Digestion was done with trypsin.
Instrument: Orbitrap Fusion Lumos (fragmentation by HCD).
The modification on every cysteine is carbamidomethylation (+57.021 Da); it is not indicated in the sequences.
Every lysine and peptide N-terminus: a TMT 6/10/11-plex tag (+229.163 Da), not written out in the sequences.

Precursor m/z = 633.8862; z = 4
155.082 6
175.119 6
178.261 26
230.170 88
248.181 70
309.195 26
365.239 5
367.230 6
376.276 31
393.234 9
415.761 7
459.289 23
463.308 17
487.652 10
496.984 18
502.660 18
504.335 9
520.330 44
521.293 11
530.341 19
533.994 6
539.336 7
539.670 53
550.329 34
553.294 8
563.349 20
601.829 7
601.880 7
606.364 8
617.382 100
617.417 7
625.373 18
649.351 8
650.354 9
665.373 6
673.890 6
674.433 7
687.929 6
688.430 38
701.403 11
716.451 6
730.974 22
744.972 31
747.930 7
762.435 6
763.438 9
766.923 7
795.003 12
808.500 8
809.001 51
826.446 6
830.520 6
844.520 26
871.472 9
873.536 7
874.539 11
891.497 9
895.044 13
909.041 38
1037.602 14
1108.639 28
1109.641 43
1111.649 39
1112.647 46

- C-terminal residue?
  Lysine (K).

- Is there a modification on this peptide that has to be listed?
  No.

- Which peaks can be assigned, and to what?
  {"376.28": "y1", "463.31": "y2", "520.33": "y3", "617.38": "y4", "309.20": "y4 2+", "716.45": "y5", "688.43": "b6 2+", "459.29": "b6 3+", "744.97": "b7 2+", "496.98": "b7 3+", "809.00": "b8 2+", "539.67": "b8 3+", "844.52": "b9 2+", "563.35": "b9 3+", "909.04": "b10 2+", "606.36": "b10 3+", "155.08": "internal PG", "230.17": "tag ion"}

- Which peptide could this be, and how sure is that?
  {"KKSETNLQAEVPGSK": 0.99}

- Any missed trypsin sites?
  2 left uncut: after K1 and K2.

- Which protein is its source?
  Nucleolar protein 11 isoform X5 (Nol11, A0A9J7GB79), residues 393 to 407.